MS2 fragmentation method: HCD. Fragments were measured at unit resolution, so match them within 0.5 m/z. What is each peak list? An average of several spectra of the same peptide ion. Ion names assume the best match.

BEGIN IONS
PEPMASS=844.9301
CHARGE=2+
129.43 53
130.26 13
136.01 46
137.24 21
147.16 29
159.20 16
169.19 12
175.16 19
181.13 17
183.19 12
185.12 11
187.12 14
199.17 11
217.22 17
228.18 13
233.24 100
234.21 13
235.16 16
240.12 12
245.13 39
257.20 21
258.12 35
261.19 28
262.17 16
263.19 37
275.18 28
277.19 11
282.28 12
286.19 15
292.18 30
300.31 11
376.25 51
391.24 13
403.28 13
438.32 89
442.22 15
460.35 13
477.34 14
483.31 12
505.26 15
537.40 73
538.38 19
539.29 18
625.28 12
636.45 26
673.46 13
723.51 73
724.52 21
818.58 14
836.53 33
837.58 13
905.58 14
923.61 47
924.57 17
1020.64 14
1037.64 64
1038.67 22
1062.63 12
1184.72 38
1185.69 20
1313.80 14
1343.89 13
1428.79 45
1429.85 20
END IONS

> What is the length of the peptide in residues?
A total of 14 residues.

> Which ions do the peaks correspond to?
y1 147.16
y2 275.18
y3 438.32
y4 537.40
y5 636.45
y6 723.51
y7 836.53
y8 923.61
y9 1037.64
y10 1184.72
y11 1313.80
y12 1428.79
b2 261.19
b3 376.25
b4 505.26
y2-H2O 257.20
y7-H2O 818.58
y8-H2O 905.58
y9-NH3 1020.64
a2 233.24
a4 477.34
imm(Y) 136.01
y4 M+1 538.38
y6 M+1 724.52
y7 M+1 837.58
y8 M+1 924.57
y9 M+1 1038.67
y10 M+1 1185.69
y12 M+1 1429.85

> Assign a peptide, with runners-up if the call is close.
IFDEFNSLSVVYQK (0.99)

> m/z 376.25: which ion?
That's b3 at m/z 376.25, in other words the first 3 residues (IFD), charge 1+.

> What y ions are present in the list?
y1, y2, y3, y4, y5, y6, y7, y8, y9, y10, y11 and y12.

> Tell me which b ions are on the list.
b2, b3 and b4.